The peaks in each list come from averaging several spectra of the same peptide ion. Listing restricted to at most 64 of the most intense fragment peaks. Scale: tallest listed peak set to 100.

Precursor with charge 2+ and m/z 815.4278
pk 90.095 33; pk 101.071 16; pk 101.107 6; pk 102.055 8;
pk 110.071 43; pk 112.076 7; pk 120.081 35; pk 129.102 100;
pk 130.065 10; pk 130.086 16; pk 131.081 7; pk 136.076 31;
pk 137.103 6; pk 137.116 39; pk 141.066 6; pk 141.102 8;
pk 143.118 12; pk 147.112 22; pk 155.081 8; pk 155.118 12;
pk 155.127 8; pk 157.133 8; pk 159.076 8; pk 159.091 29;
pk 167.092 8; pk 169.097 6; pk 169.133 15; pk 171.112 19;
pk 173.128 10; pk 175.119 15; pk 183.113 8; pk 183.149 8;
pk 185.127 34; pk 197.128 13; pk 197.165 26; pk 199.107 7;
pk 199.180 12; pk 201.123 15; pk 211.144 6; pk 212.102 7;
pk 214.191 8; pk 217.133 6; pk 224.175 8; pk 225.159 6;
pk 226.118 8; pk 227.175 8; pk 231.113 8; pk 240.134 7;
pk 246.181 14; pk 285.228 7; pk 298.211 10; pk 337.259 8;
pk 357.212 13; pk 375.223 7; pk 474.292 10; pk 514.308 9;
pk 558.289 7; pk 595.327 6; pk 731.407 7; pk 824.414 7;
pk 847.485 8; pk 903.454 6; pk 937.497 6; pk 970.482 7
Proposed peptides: {"KIIAADN[+0.9840]GDAWVEVK": "99%"}
Modified residues: deamidation on N7 | Formula: C73H116N18O24 | Bond coverage: 7 of 14 | Protein match: Chaperone protein DnaK (dnaK, P0A6Y8) | Residues: 92-106 | Taxon: Escherichia coli
Explained peaks:
pk 90.095 33 [unknown]; pk 101.071 16 [unknown]; pk 101.107 6 [a1]; pk 102.055 8 [immonium E];
pk 110.071 43 [unknown]; pk 112.076 7 [unknown]; pk 120.081 35 [unknown]; pk 129.102 100 [y1-18];
pk 130.065 10 [unknown]; pk 130.086 16 [y1-17]; pk 131.081 7 [unknown]; pk 136.076 31 [unknown];
pk 137.103 6 [unknown]; pk 137.116 39 [unknown]; pk 141.066 6 [unknown]; pk 141.102 8 [unknown];
pk 143.118 12 [unknown]; pk 147.112 22 [y1]; pk 155.081 8 [unknown]; pk 155.118 12 [unknown];
pk 155.127 8 [unknown]; pk 157.133 8 [unknown]; pk 159.076 8 [unknown]; pk 159.091 29 [immonium W];
pk 167.092 8 [unknown]; pk 169.097 6 [unknown]; pk 169.133 15 [unknown]; pk 171.112 19 [unknown];
pk 173.128 10 [unknown]; pk 175.119 15 [unknown]; pk 183.113 8 [unknown]; pk 183.149 8 [unknown];
pk 185.127 34 [unknown]; pk 197.128 13 [unknown]; pk 197.165 26 [unknown]; pk 199.107 7 [unknown];
pk 199.180 12 [unknown]; pk 201.123 15 [unknown]; pk 211.144 6 [unknown]; pk 212.102 7 [unknown];
pk 214.191 8 [a2]; pk 217.133 6 [unknown]; pk 224.175 8 [b2-18]; pk 225.159 6 [b2-17];
pk 226.118 8 [unknown]; pk 227.175 8 [unknown]; pk 231.113 8 [unknown]; pk 240.134 7 [unknown];
pk 246.181 14 [y2]; pk 285.228 7 [unknown]; pk 298.211 10 [unknown]; pk 337.259 8 [b3-18];
pk 357.212 13 [y3-18]; pk 375.223 7 [y3]; pk 474.292 10 [y4]; pk 514.308 9 [unknown];
pk 558.289 7 [unknown]; pk 595.327 6 [unknown]; pk 731.407 7 [y6]; pk 824.414 7 [unknown];
pk 847.485 8 [unknown]; pk 903.454 6 [y8]; pk 937.497 6 [unknown]; pk 970.482 7 [b10]

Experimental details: The sample under study is from Escherichia coli. Dissociation method: HCD.